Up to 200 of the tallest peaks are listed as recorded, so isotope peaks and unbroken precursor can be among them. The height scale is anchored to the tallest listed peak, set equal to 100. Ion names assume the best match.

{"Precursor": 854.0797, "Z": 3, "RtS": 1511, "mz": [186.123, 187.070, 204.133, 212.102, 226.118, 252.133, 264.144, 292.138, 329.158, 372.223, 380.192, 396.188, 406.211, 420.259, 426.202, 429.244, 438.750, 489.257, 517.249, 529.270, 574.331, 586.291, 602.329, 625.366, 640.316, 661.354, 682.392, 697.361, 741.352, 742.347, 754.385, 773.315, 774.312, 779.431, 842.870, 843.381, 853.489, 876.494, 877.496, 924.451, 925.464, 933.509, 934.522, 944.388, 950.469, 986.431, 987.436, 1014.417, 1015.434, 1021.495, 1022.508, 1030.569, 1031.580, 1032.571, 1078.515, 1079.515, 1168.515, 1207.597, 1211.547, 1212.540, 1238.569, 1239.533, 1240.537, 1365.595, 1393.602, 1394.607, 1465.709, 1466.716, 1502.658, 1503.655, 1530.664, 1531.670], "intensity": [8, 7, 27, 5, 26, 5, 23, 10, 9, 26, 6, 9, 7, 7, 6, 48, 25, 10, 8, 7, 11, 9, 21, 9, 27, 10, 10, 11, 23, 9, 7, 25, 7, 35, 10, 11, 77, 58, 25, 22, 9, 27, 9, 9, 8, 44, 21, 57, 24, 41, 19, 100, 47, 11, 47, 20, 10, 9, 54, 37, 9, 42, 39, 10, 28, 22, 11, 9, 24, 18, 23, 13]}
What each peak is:
- y2+ +GK, 204.133
- y4+ +PA, 372.223
- y5+ +G, 429.244
- y7+ +PV, 625.366
- y8+ +G, 682.392
- y9+ +P, 779.431
- y10+ +P, 876.494
- y10++, 438.750
- y11+ +G, 933.509
- y12+ +P, 1030.569
- y15++ +PGH, 661.354
- b3+ +GDR, 329.158
- b8+, 773.315
- b11+ +P[Oxidation]GA, 1014.417
- b13+ +PG, 1168.515
- b14+ +A, 1239.533
- b16+ +PG, 1393.602
- b17+ +H, 1530.664
- b19++ +PG, 842.870
- y2-H2O+, 186.123
- a11+, 986.431
- internal-GE, 187.070
- internal-GAP, 226.118
- internal-PGP, 252.133
- internal-PGH, 292.138
- internal-PGAPG, 380.192
- internal-P[Oxidation]GAPG, 396.188
- internal-PGPPG, 406.211
- internal-PGAPGH, 517.249
- b8+ isotope, 774.312
- y10+ isotope, 877.496
- a11+ isotope, 987.436
- y12+ isotope, 1031.580
- b14+ isotope, 1240.537
- b16+ isotope, 1394.607
- b17+ isotope, 1531.670
Top candidate: GDRGENGSP[Oxidation]GAPGAPGHPGPPGPVGPAGK
Assignment confidence: 0.70
Also possible: something else (0.30)
Observed mass: 2559.217 Da

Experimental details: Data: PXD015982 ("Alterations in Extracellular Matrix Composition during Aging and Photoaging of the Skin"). The origin of the sample is Homo sapiens. Sample conditions: material: skin, forearm (sun-exposed); extract: insoluble ECM fraction (CNBr digest). The protease used was trypsin. Run on LTQ Orbitrap Velos.